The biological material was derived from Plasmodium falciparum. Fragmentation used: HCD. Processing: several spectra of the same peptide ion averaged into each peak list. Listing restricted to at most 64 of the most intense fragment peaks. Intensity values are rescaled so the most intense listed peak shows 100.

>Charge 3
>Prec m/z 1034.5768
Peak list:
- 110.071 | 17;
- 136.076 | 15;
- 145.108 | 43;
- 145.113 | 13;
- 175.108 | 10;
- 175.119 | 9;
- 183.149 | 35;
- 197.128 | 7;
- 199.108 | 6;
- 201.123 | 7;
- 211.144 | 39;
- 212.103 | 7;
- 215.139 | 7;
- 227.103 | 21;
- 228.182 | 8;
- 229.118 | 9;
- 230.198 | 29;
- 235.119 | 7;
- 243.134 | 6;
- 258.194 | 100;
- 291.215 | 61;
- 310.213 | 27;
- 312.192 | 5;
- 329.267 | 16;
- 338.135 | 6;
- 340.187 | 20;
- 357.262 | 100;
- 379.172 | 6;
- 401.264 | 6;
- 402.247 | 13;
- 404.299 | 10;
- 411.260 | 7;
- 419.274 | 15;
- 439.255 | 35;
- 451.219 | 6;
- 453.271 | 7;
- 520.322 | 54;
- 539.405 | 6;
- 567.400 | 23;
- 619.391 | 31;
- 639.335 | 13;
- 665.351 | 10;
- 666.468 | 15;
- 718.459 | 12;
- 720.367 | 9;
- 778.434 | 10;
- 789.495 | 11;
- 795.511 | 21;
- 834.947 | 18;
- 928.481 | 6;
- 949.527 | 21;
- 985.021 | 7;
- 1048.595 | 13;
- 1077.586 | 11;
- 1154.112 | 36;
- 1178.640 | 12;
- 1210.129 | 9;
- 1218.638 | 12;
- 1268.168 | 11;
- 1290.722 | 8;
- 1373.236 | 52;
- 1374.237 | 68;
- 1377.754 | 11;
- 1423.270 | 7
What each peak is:
m/z 291.215: y1 +K(+144.10)
m/z 419.274: y2 +Q
m/z 520.322: y3 +T
m/z 619.391: y4 +V
m/z 718.459: y5 +V
m/z 789.495: y6 +A
m/z 949.527: y7 +C(+57.02)
m/z 1048.595: y8 +V
m/z 1290.722: y10 +IE
m/z 1377.754: y11 +S
m/z 834.947: y14^2 +GPH
m/z 1154.112: y20^2
m/z 1218.638: y21^2 +E
m/z 1268.168: y22^2 +V
m/z 1373.236: y24^2 +PI
m/z 258.194: b1 +(+144.10)-L
m/z 357.262: b2 +V
m/z 567.400: b4 +PI
m/z 666.468: b5 +V
m/z 795.511: b6 +E
m/z 401.264: y2-H2O
m/z 402.247: y2-NH3
m/z 1210.129: y21-NH3^2
m/z 230.198: a1
m/z 329.267: a2
m/z 539.405: a4
m/z 183.149: int(PI-CO)
m/z 197.128: int(VP)
m/z 199.108: int(EP-CO)
m/z 201.123: int(SI)
m/z 211.144: int(PI)
m/z 215.139: int(EI-CO)
m/z 227.103: int(EP)
m/z 229.118: int(VE)
m/z 235.119: int(PH)
m/z 243.134: int(EI)
m/z 310.213: int(VPI)
m/z 340.187: int(PEI)
m/z 379.172: int(GPHS)
m/z 439.255: int(PIVE)
m/z 453.271: int(PEIL)
m/z 639.335: int(PEILAD)
m/z 665.351: int(PIVEPE)
m/z 110.071: Imm-H
m/z 145.108: cleaved tag
Match: (+144.10)-LVPIVEPEILADGPHSIEVC(+57.02)AVVTQK(+144.10) (confidence 99%)
Molecular formula: C134[13C]6H233N33[15N]2O41S; Calculated monoisotopic mass: 3100.7086 Da; Share of listed intensity explained: 82%; Bonds covered: 16 of 25; Protein: Fructose-bisphosphate aldolase (FBPA, Q7KQL9); Location: 190-215; Protein's organism: Plasmodium falciparum